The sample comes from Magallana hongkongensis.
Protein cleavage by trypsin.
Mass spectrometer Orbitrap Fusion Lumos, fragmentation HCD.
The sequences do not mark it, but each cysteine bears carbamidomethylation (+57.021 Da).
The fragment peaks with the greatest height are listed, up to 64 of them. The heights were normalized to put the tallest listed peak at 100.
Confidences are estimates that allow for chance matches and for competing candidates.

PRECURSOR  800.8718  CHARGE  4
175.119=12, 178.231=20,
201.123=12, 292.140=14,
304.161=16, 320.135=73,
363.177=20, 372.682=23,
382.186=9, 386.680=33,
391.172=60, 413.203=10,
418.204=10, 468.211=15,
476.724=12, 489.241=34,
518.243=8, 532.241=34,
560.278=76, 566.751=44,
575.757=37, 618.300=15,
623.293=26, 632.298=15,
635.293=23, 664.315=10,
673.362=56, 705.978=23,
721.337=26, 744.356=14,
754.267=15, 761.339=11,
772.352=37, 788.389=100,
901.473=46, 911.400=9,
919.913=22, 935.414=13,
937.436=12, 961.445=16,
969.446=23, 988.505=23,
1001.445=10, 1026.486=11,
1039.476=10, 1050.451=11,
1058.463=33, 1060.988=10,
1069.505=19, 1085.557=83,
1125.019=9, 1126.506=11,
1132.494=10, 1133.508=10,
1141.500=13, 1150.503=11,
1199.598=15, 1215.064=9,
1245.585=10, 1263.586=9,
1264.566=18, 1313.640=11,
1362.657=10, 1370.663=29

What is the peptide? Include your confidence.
{"[-17.0265]-QAHAPFHYQSLVGNCHGNNPSIDIAANER": "near certain"}

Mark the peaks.
175.119 y1, 201.123 int SL, 292.140 a3, 304.161 y2, 320.135 b3, 363.177 a4, 382.186 int PFH, 386.680 b7^2, 391.172 b4, 413.203 int PSID, 418.204 y3, 468.211 b8^2, 489.241 y4, 532.241 b9^2, 560.278 y5, 566.751 b10-18^2, 575.757 b10^2, 623.293 b11-18^2, 632.298 b11^2, 635.293 b6, 673.362 y6, 705.978 b19^3, 744.356 a7, 772.352 b7, 788.389 y7, 901.473 y8, 911.400 y17-17^2, 919.913 y17^2, 935.414 b8, 937.436 y25^3, 969.446 y18^2, 988.505 y9, 1001.445 b18^2, 1058.463 b19^2, 1060.988 y20-17^2, 1069.505 y20^2, 1085.557 y10, 1125.019 y21-17^2, 1132.494 b10-18, 1141.500 b21-18^2, 1150.503 b10, 1199.598 y11, 1215.064 y22^2, 1245.585 b11-18, 1263.586 b11, 1264.566 b23^2, 1313.640 y12, 1362.657 b12, 1370.663 y13

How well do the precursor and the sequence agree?
The mass error is -1.9 ppm, as the calculated m/z is 800.8733.